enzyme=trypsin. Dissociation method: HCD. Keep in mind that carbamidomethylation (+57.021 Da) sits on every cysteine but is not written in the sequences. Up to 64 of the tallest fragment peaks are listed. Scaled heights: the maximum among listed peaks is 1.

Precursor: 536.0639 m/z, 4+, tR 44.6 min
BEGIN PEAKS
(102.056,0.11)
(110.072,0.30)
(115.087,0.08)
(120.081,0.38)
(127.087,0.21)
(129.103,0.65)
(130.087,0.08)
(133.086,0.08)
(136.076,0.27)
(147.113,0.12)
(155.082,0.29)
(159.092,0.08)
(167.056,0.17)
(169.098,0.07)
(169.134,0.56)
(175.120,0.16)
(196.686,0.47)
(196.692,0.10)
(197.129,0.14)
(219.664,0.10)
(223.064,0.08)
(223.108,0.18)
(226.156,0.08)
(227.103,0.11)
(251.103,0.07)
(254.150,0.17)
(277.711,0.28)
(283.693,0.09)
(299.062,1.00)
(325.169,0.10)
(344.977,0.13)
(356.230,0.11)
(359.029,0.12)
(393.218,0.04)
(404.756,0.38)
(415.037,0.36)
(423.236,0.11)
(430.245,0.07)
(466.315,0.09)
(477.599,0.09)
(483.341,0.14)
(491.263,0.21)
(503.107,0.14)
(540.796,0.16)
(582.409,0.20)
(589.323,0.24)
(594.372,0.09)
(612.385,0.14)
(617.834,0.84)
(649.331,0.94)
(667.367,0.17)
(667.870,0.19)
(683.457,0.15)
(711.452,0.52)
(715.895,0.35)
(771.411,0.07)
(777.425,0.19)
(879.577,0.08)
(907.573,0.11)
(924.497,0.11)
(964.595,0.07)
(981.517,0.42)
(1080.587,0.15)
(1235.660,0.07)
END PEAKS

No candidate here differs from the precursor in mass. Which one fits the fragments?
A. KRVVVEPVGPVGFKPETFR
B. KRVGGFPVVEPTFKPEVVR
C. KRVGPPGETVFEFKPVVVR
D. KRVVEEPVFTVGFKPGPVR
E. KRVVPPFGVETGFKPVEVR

Option A. b and y ions matched: 23 for A, 2 for B, 1 for C, 3 for D and 3 for E.

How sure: 99%
Fragment annotation:
  175.120 y1
  423.236 y3
  649.331 y5
  325.169 y5(2+)
  777.425 y6
  924.497 y7
  981.517 y8
  491.263 y8(2+)
  1080.587 y9
  540.796 y9(2+)
  589.323 y10(2+)
  393.218 y10(3+)
  617.834 y11(2+)
  667.367 y12(2+)
  715.895 y13(2+)
  477.599 y13(3+)
  483.341 b4
  582.409 b5
  711.452 b6
  356.230 b6(2+)
  404.756 b7(2+)
  907.573 b8
  964.595 b9
  771.411 y14-H2O(2+)
  466.315 b4-NH3
  683.457 a6
  879.577 a8
  127.087 GP-CO internal
  155.082 GP internal
  169.134 PV-CO internal
  197.129 PV internal
  226.156 KP internal
  227.103 EP internal
  254.150 PVG internal
  430.245 GFKP internal
  102.056 E immonium
  120.081 F immonium
  667.870 y12(2+)+i